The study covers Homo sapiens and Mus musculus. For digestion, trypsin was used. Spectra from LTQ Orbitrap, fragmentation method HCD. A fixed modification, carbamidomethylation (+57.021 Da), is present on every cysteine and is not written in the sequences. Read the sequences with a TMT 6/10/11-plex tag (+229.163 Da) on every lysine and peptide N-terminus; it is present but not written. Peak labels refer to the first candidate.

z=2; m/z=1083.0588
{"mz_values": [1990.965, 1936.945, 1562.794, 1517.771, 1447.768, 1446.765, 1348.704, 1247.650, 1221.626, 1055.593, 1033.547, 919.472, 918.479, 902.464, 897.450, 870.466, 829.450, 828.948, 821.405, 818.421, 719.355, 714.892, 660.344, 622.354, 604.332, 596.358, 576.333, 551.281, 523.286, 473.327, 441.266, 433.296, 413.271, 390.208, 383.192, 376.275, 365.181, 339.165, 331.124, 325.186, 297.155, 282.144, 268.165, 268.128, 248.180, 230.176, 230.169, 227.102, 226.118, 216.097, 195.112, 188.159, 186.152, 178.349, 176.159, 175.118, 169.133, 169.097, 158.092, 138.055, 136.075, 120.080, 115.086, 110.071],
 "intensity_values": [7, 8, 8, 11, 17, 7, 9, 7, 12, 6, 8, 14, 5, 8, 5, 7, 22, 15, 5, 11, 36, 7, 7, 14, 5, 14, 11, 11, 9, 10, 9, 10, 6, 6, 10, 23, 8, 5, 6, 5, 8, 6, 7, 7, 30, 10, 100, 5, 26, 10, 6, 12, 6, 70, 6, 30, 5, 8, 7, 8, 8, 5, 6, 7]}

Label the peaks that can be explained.
y1 +R 175.118; y3 +SQ 390.208; y8 918.479; y13 1446.765; b2 +PN 441.266; b3 +Y 604.332; b4 +D 719.355; b5 +V 818.421; b6 +T 919.472; b9 +LTN 1247.650; y1-NH3 158.092; y13-H2O++ 714.892; a2 413.271; a3 576.333; imm. Y 136.075; tag ion 230.169

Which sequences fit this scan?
{"PNYDVTLTNACIALSQR": "99%"}

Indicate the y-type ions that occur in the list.
y1, y3, y8 and y13.

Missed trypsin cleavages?
Zero.